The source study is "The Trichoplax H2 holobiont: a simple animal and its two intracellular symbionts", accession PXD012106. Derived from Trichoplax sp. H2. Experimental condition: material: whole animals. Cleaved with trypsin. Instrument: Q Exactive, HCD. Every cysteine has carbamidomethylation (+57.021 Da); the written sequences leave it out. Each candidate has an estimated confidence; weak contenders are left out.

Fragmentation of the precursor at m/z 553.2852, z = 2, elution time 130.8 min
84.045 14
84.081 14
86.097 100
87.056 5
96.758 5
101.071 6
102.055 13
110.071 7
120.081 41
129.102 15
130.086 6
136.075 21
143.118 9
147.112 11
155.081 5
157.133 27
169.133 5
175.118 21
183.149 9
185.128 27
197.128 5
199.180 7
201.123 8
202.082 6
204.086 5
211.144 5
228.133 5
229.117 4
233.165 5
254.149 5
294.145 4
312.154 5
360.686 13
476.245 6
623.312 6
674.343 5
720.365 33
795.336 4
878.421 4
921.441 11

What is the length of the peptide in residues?
10 residues long.

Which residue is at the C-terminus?
Arginine, i.e. R.

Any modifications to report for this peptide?
No.

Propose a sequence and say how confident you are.
IASNPFSVDR (secure, 99%)

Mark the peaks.
* 86.10 = imm. L/I
* 87.06 = imm. N
* 120.08 = imm. F
* 157.13 = a2
* 175.12 = y1
* 185.13 = b2
* 202.08 = int(SN)
* 254.15 = b3-H2O
* 360.69 = y6++
* 476.25 = y4
* 623.31 = y5
* 720.37 = y6
* 921.44 = y8

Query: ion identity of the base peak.
The peak at m/z 86.097 belongs to imm. L/I, i.e. the immonium ion of leucine or isoleucine.